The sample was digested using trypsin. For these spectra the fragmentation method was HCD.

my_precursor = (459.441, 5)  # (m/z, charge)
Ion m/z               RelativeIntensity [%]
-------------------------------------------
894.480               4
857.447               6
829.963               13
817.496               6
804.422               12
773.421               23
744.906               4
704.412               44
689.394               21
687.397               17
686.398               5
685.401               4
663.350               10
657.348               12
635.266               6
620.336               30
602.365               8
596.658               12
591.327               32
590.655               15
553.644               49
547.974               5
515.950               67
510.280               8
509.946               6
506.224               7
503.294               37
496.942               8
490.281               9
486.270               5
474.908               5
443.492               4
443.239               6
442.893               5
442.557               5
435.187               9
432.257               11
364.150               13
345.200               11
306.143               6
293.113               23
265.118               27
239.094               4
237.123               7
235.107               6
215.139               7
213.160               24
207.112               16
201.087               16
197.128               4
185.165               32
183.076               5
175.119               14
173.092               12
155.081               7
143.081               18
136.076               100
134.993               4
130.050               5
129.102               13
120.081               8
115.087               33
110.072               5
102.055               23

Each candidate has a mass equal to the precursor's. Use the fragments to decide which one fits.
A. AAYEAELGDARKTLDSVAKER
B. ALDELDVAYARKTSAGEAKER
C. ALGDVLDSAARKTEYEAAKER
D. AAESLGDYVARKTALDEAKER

A.

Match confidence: 99%
Identified fragments: {"175.119": "y1", "432.257": "y3", "503.294": "y4", "602.365": "y5", "689.394": "y6", "345.200": "y6(2+)", "804.422": "y7", "687.397": "y12(2+)", "744.906": "y13(2+)", "496.942": "y13(3+)", "773.421": "y14(2+)", "515.950": "y14(3+)", "829.963": "y15(2+)", "553.644": "y15(3+)", "894.480": "y16(2+)", "596.658": "y16(3+)", "620.336": "y17(3+)", "663.350": "y18(3+)", "143.081": "b2", "306.143": "b3", "435.187": "b4", "506.224": "b5", "635.266": "b6", "486.270": "y4-NH3", "115.087": "a2", "173.092": "EA-CO internal", "183.076": "EA-H2O internal", "197.128": "TL-H2O internal", "201.087": "EA internal", "207.112": "AY-CO internal", "215.139": "TL internal", "235.107": "AY internal", "265.118": "YE-CO internal", "293.113": "YE internal", "364.150": "AYE internal", "102.055": "Imm-E", "136.076": "Imm-Y"}